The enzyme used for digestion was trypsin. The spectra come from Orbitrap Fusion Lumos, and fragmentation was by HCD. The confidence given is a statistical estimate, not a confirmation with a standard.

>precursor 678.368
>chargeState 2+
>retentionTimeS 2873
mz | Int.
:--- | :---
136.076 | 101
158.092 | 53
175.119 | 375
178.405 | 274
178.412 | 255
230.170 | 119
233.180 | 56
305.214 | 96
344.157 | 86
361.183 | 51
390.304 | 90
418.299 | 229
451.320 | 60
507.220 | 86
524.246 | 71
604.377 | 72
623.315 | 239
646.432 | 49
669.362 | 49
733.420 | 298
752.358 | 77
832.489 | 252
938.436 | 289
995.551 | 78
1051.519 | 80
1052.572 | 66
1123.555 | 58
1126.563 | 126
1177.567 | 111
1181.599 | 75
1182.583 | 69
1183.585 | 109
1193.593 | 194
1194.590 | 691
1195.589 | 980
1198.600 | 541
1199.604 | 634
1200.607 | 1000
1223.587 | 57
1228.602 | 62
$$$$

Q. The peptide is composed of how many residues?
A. 8 residues long.

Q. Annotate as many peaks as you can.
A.
ion	m/z
y1+ +R	175.119
y3+ +GE	361.183
y4+ +Y	524.246
y5+ +V	623.315
y6+ +E	752.358
y7+ +W	938.436
b1+ +(tmtpro)-L	418.299
b2+ +W	604.377
b3+ +E	733.420
b4+ +V	832.489
b5+ +Y	995.551
b6+ +G	1052.572
y1-NH3+	158.092
y3-NH3+	344.157
y4-NH3+	507.220
a1+	390.304
parent-H2O++	669.362
imm(Y)	136.076
whole tag	305.214

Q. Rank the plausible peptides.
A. {"(tmtpro)-LWEVYGER": 0.99}

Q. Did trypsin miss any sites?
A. Zero missed sites.

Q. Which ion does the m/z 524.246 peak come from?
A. The annotation at m/z 524.246 is y4+, which stands for the last 4 residues (YGER), charge 1+.

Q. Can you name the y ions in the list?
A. y1, y3, y4, y5, y6 and y7.